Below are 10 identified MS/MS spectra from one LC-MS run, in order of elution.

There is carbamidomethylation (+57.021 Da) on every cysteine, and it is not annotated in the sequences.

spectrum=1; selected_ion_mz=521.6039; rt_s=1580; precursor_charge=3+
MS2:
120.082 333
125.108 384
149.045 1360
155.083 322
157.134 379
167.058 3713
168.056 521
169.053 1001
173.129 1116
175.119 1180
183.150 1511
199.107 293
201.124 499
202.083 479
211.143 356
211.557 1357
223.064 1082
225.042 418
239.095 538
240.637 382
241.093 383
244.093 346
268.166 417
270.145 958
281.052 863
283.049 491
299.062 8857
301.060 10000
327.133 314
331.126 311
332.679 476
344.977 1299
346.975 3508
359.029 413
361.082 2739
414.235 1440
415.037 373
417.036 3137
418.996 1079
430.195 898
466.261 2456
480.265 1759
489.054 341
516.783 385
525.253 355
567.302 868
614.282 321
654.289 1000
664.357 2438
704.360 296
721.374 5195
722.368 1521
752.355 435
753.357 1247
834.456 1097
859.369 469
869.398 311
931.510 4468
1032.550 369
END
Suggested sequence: LSSNETPLGPSPHAR
How sure: 99%
Other possibilities: none found
Ion assignments:
m/z 173.129: a2
m/z 175.119: y1
m/z 201.124: b2
m/z 240.637: y4^2
m/z 268.166: int PLG
m/z 270.145: b3-18
m/z 331.126: int SNE
m/z 332.679: y6^2
m/z 466.261: y9^2
m/z 480.265: y4
m/z 516.783: y10^2
m/z 567.302: y5
m/z 614.282: b6-18
m/z 664.357: y6
m/z 704.360: y7-17
m/z 721.374: y7
m/z 834.456: y8
m/z 931.510: y9
m/z 1032.550: y10

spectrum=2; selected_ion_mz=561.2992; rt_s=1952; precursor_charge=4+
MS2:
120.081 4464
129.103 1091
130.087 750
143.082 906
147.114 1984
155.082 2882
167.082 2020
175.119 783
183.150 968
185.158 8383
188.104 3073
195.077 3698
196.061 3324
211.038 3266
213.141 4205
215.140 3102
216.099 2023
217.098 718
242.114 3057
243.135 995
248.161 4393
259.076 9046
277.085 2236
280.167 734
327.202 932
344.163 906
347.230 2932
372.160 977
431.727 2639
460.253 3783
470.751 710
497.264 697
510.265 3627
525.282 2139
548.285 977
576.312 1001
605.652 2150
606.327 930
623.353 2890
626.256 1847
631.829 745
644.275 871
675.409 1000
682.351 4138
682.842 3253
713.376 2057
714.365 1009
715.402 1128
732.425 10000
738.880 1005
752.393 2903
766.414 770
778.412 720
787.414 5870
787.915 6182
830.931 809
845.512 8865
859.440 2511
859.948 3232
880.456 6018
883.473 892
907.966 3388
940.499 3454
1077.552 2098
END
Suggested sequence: IVNTPGSPLTGQHGGIHNSVTR
How sure: 99%
Other possibilities: none found
Ion assignments:
m/z 175.119: y1
m/z 242.114: int PGS
m/z 327.202: b3
m/z 470.751: y9^2
m/z 525.282: y15^3
m/z 576.312: y5
m/z 605.652: y18^3
m/z 631.829: y12^2
m/z 682.351: y13^2
m/z 713.376: y6
m/z 738.880: y14^2
m/z 766.414: b8
m/z 778.412: y15-18^2
m/z 787.414: y15^2
m/z 787.915: y15^2+i
m/z 830.931: y16^2
m/z 859.440: y17^2
m/z 859.948: y17^2+i
m/z 883.473: y8
m/z 907.966: y18^2
m/z 940.499: y9
m/z 1077.552: y10

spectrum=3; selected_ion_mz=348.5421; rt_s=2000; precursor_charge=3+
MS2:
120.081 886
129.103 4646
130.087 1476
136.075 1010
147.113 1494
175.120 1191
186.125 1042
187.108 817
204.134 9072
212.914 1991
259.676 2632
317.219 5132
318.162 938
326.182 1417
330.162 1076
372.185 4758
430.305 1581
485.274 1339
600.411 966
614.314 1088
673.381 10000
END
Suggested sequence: KAGDLEIIGK
How sure: 99%
Other possibilities: none found
Ion assignments:
m/z 120.081: b3-18^2
m/z 129.103: y1-18
m/z 130.087: y1-17
m/z 147.113: y1
m/z 186.125: y2-18
m/z 187.108: y2-17
m/z 204.134: y2
m/z 317.219: y3
m/z 372.185: b4
m/z 430.305: y4
m/z 485.274: b5
m/z 614.314: b6

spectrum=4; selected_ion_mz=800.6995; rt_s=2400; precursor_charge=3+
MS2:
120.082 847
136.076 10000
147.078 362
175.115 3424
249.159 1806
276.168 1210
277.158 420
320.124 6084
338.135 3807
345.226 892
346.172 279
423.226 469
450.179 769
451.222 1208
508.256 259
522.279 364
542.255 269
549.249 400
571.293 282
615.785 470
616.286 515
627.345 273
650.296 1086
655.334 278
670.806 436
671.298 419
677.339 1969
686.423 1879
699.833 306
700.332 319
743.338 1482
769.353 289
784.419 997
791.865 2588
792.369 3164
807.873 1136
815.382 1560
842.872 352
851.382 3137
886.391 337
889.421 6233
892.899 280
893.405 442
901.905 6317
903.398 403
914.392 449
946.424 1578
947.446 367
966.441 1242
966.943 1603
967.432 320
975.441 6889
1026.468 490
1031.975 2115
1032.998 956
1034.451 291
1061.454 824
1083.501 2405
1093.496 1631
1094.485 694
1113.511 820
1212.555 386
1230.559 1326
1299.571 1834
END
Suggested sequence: SSYLFTSESVSEGHPDKVCDR
How sure: 99%
Other possibilities: none found
Ion assignments:
m/z 120.082: imm(F)
m/z 136.076: imm(Y)
m/z 147.078: a2
m/z 249.159: int YL-28
m/z 277.158: int YL
m/z 320.124: b3-18
m/z 338.135: b3
m/z 423.226: a4
m/z 450.179: y3
m/z 451.222: b4
m/z 542.255: y9^2
m/z 549.249: y4
m/z 650.296: y11^2
m/z 677.339: y5
m/z 699.833: y12^2
m/z 700.332: y12^2+i
m/z 743.338: y13^2
m/z 792.369: y6
m/z 807.873: y14^2
m/z 842.872: y15-17^2
m/z 851.382: y15^2
m/z 889.421: y7
m/z 892.899: y16-18^2
m/z 893.405: y16-17^2
m/z 901.905: y16^2
m/z 966.441: y17-18^2
m/z 966.943: b18-18^2
m/z 967.432: b18-17^2
m/z 975.441: y17^2
m/z 1026.468: y8
m/z 1031.975: y18^2
m/z 1083.501: y9
m/z 1113.511: y19^2
m/z 1212.555: y10
m/z 1299.571: y11

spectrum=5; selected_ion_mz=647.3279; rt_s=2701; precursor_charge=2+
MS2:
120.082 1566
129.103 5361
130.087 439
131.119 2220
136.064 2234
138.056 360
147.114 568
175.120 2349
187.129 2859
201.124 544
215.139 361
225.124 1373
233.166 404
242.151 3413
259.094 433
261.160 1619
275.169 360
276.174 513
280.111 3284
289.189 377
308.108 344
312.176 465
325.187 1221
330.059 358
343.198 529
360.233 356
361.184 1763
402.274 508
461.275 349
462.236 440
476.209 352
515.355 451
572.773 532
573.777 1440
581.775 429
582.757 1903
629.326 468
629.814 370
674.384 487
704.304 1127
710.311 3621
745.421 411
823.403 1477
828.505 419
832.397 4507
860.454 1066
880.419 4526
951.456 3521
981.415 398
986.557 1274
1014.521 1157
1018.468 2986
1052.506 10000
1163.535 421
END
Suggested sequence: LQTAGLSFDADR
How sure: 99%
Other possibilities: none found
Ion assignments:
m/z 120.082: imm(F)
m/z 175.120: y1
m/z 201.124: int LS
m/z 225.124: b2-17
m/z 242.151: b2
m/z 325.187: b3-18
m/z 343.198: b3
m/z 361.184: y3
m/z 476.209: y4
m/z 581.775: y11-18^2
m/z 710.311: y6
m/z 823.403: y7
m/z 880.419: y8
m/z 951.456: y9
m/z 1052.506: y10
m/z 1163.535: y11-17

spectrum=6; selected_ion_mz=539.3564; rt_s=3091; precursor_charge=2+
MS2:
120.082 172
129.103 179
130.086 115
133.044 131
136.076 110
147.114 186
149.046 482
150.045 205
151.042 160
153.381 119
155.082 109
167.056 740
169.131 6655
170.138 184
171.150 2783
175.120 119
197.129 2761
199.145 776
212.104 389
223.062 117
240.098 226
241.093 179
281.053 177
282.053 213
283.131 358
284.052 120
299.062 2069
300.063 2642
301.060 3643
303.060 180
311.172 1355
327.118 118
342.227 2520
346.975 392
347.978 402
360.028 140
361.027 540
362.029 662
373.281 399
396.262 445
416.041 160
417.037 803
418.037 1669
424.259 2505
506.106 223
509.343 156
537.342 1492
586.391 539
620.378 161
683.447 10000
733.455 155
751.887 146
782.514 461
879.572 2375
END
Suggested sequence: VVPVPGGVLIK
How sure: 99%
Other possibilities: none found
Ion assignments:
m/z 129.103: y1-18
m/z 130.086: y1-17
m/z 147.114: y1
m/z 171.150: a2
m/z 199.145: b2
m/z 212.104: int PGG
m/z 311.172: int VPGG
m/z 342.227: y7^2
m/z 373.281: y3
m/z 424.259: int PGGVL
m/z 537.342: int PGGVLI
m/z 586.391: y6
m/z 683.447: y7
m/z 782.514: y8
m/z 879.572: y9

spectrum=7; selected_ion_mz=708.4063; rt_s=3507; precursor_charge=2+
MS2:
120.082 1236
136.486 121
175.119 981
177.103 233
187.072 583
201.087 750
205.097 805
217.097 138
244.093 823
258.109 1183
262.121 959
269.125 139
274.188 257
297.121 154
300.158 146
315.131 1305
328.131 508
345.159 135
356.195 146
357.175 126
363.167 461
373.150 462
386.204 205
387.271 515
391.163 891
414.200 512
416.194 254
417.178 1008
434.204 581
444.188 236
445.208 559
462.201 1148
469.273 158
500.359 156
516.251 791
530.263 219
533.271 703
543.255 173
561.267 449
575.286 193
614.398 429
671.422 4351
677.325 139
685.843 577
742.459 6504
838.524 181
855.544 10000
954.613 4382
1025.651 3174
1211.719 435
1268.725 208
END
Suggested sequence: FGGEAVLAGNIIVR
How sure: 99%
Other possibilities: none found
Ion assignments:
m/z 120.082: imm(F)
m/z 175.119: y1
m/z 177.103: a2
m/z 187.072: int GE
m/z 201.087: int EA
m/z 205.097: b2
m/z 244.093: int GGE
m/z 258.109: int GEA
m/z 262.121: b3
m/z 274.188: y2
m/z 300.158: int EAV
m/z 315.131: int GGEA
m/z 356.195: int LAGN
m/z 363.167: a4
m/z 373.150: b4-18
m/z 387.271: y3
m/z 391.163: b4
m/z 434.204: a5
m/z 444.188: b5-18
m/z 462.201: b5
m/z 500.359: y4
m/z 533.271: a6
m/z 543.255: b6-18
m/z 561.267: b6
m/z 614.398: y5
m/z 671.422: y6
m/z 742.459: y7
m/z 838.524: y8-17
m/z 855.544: y8
m/z 954.613: y9
m/z 1025.651: y10
m/z 1211.719: y12
m/z 1268.725: y13

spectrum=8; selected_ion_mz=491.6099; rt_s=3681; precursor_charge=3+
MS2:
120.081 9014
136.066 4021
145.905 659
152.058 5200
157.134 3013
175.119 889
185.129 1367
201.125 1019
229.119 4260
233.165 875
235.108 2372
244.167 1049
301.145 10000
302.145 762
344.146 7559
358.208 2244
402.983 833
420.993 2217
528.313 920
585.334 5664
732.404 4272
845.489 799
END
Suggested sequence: ALAADSVLFGAVGGPK
How sure: 90%
Other possibilities: none found
Ion assignments:
m/z 120.081: imm(F)
m/z 157.134: a2
m/z 185.129: b2
m/z 244.167: y2
m/z 358.208: y4
m/z 528.313: y6
m/z 585.334: y7
m/z 732.404: y8
m/z 845.489: y9

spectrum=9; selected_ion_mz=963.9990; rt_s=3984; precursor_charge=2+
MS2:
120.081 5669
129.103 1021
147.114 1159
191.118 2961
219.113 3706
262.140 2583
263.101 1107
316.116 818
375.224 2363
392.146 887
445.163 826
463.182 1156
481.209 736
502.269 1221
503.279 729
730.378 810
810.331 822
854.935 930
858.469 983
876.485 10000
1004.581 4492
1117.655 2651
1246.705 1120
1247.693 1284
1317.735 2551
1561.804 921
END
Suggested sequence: FAFDEAELKPYLQLDK
How sure: 99%
Other possibilities: none found
Ion assignments:
m/z 120.081: imm(F)
m/z 129.103: y1-18
m/z 147.114: y1
m/z 191.118: a2
m/z 219.113: b2
m/z 262.140: y2
m/z 263.101: int FD
m/z 316.116: int DEA
m/z 375.224: y3
m/z 392.146: int FDE
m/z 463.182: int AFDE
m/z 481.209: b4
m/z 502.269: int PYLQ
m/z 503.279: y4
m/z 730.378: int PYLQLD
m/z 810.331: b7
m/z 854.935: y14^2
m/z 858.469: y7-18
m/z 876.485: y7
m/z 1004.581: y8
m/z 1117.655: y9
m/z 1246.705: y10
m/z 1317.735: y11
m/z 1561.804: y13

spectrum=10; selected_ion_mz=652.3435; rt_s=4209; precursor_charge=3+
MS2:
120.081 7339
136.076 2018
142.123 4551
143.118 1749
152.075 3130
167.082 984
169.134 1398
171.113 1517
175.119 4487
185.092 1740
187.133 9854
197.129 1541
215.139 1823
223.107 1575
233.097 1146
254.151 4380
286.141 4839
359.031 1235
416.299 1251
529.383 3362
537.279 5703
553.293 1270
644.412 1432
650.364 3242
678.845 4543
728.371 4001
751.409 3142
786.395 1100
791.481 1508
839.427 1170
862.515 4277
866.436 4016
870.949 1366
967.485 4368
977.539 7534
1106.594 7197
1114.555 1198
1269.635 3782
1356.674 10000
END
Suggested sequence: LTGLDVSYEDAFDILKR
How sure: 99%
Other possibilities: none found
Ion assignments:
m/z 120.081: imm(F)
m/z 136.076: imm(Y)
m/z 143.118: int GL-28
m/z 171.113: int GL
m/z 175.119: y1
m/z 197.129: b2-18
m/z 215.139: b2
m/z 254.151: b3-18
m/z 286.141: int GLD
m/z 416.299: y3
m/z 529.383: y4
m/z 644.412: y5
m/z 678.845: y11^2
m/z 728.371: y12^2
m/z 791.481: y6
m/z 862.515: y7
m/z 870.949: y15^2
m/z 977.539: y8
m/z 1106.594: y9
m/z 1269.635: y10
m/z 1356.674: y11

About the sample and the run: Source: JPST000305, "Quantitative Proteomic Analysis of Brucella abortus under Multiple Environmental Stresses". Sample organism: Brucella abortus. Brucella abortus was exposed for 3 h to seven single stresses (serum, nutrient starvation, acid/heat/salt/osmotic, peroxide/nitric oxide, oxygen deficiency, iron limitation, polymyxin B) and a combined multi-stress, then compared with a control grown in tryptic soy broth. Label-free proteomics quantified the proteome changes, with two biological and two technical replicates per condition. Recorded for this sample: strain: 104-M; material: cells. Enzymatic digestion was performed using trypsin. Spectra from Q Exactive.